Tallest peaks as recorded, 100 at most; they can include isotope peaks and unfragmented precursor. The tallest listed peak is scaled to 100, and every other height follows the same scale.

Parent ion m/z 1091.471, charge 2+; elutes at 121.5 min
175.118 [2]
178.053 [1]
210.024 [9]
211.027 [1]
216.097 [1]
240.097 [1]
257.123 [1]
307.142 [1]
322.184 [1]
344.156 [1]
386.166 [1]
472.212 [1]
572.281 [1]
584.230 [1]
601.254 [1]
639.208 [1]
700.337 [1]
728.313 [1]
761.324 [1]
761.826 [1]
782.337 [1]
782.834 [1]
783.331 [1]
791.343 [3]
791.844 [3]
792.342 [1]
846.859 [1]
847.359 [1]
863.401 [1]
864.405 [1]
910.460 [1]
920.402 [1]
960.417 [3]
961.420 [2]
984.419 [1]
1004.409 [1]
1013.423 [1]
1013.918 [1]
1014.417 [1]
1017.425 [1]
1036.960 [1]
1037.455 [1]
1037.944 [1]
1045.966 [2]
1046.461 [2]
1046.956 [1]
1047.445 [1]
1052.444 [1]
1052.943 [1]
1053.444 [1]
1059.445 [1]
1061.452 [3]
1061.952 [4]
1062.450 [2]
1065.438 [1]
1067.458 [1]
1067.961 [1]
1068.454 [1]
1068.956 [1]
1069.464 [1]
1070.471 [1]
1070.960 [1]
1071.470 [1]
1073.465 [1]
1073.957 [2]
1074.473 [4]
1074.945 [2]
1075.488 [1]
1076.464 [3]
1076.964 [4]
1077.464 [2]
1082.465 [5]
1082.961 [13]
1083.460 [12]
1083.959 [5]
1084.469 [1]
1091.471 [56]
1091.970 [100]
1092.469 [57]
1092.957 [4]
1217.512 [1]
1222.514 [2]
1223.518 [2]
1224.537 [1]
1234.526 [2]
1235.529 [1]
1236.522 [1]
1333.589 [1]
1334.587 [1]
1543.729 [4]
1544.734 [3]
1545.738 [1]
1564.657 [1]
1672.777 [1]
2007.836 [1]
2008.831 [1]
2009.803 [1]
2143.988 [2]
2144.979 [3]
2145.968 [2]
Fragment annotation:
- 175.118: y1 +R
- 322.184: y2 +F
- 572.281: y4 +SY
- 700.337: y5 +Q
- 863.401: y6 +Y
- 1234.526: y9 +C(cam)PN
- 1333.589: y10 +V
- 1543.729: y12 +PL
- 216.097: b2 +SQ
- 344.156: b3 +Q
- 472.212: b4 +Q
- 639.208: b5 +E(ca)
- 2007.836: b16
- 960.417: y7-NH3
- 1217.512: y9-NH3
- 846.859: y13-H2O^2
- 847.359: y13-NH3^2
- 1082.465: prec-H2O^2
- 1082.961: prec-NH3^2
- 1091.471: prec^2
- 864.405: y6 isotope
- 961.420: y7-NH3 isotope
- 1083.460: prec-NH3^2 isotope
- 1083.959: prec-NH3^2 2nd isotope
- 1084.469: prec-NH3^2 3rd isotope
- 1091.970: prec^2 isotope
- 1092.469: prec^2 2nd isotope
- 1235.529: y9 isotope
- 1334.587: y10 isotope
- 1544.734: y12 isotope
- 1545.738: y12 2nd isotope
- 2008.831: b16 isotope
Best candidate: SQQQEPLVC(cam)PNYQSYFR + a calcium ion in place of two protons (+37.947 Da) (site open) (0.90)
Neutral mass: 2180.927 Da

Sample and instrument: Species listed for the study: Homo sapiens and Mus musculus. Proteins were subjected to digestion with trypsin. The instrument was Q Exactive.